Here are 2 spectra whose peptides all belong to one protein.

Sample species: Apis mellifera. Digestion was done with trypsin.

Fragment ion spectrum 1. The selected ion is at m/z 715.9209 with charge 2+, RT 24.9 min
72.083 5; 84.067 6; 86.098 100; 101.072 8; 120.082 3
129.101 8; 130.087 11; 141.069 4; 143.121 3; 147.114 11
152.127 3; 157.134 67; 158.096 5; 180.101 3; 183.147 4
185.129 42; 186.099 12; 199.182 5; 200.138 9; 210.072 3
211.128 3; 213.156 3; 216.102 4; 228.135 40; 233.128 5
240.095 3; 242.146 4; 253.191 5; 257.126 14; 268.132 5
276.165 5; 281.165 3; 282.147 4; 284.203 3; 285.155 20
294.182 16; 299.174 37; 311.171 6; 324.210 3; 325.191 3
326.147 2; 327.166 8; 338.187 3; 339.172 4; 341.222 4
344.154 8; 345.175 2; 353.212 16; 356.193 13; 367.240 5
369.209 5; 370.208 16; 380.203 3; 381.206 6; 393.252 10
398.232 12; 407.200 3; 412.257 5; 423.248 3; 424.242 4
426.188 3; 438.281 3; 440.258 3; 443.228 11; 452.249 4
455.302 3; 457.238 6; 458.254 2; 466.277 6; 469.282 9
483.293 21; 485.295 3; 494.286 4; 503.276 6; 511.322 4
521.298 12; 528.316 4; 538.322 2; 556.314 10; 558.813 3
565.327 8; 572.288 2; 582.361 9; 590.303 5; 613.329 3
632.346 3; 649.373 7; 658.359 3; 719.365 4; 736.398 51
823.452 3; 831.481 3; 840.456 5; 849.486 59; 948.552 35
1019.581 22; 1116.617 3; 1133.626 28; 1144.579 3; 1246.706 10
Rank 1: AIINAVLSQQVFK - near certain, 99%
Ions assigned: 72.083 is imm(V) | 86.098 is imm(L/I) | 101.072 is imm(Q) | 120.082 is imm(F) | 129.101 is y1-H2O | 130.087 is y1-NH3 | 147.114 is y1 | 157.134 is a2 | 185.129 is b2 | 200.138 is int IN-CO | 213.156 is int VL | 216.102 is int SQ | 228.135 is int IN | 257.126 is int QQ | 284.203 is int AVL | 285.155 is int NAV | 294.182 is y2 | 299.174 is int INA | 326.147 is int SQQ-H2O | 341.222 is int IIN | 344.154 is int SQQ | 356.193 is int QQV | 393.252 is y3 | 412.257 is b4 | 443.228 is int SQQV | 455.302 is a5 | 457.238 is int LSQQ | 483.293 is b5 | 558.813 is y10-NH3++ | 565.327 is b6-NH3 | 582.361 is b6 | 632.346 is y5-NH3 | 649.373 is y5 | 719.365 is y6-NH3 | 736.398 is y6 | 831.481 is y7-H2O | 849.486 is y7 | 948.552 is y8 | 1019.581 is y9 | 1116.617 is y10-NH3 | 1133.626 is y10 | 1246.706 is y11

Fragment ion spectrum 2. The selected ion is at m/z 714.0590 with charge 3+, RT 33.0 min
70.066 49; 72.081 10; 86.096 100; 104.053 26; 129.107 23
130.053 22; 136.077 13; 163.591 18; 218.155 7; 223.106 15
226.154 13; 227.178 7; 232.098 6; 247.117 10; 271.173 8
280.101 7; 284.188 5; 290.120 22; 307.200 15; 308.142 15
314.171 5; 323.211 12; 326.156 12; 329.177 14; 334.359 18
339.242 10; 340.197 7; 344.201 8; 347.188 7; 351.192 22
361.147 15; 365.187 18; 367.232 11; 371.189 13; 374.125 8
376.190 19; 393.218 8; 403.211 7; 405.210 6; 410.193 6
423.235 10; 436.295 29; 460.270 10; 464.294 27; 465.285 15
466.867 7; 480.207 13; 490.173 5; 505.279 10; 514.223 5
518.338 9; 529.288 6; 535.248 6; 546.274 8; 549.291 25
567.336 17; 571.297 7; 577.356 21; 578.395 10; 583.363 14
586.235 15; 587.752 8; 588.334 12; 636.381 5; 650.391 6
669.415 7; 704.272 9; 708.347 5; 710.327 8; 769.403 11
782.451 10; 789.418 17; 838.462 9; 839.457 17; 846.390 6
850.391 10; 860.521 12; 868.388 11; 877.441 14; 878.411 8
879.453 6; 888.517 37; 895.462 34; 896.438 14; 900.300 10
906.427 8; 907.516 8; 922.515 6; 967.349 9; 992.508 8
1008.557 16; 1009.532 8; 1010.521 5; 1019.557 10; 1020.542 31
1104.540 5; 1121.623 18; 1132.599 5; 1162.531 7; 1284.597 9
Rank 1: LPPGVLPDVMLIGSYQIEAK - near certain, 99%
Ions assigned: 70.066 is imm(P) | 72.081 is imm(V) | 86.096 is imm(L/I) | 104.053 is imm(M) | 136.077 is imm(Y) | 218.155 is y2 | 314.171 is int IEA | 329.177 is y3-H2O | 344.201 is int VML | 347.188 is y3 | 367.232 is int PGVL | 371.189 is int QIE | 376.190 is y6++ | 405.210 is int YQI | 436.295 is a5 | 460.270 is y4 | 464.294 is b5 | 571.297 is y5-NH3 | 577.356 is b6 | 588.334 is y5 | 838.462 is y7 | 860.521 is a9 | 877.441 is y8-H2O | 878.411 is y8-NH3 | 879.453 is y16-H2O++ | 888.517 is b9 | 895.462 is y8 | 1008.557 is y9 | 1019.557 is b10 | 1121.623 is y10 | 1132.599 is b11

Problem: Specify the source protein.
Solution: Uncharacterized protein LOC113219320 (LOC113219320, A0A7M7MVX3).

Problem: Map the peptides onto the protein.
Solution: LPPGVLPDVMLIGSYQIEAK (99-118), AIINAVLSQQVFK (119-131).

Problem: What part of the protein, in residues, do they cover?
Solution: 10%, that is 33 of 344 residues.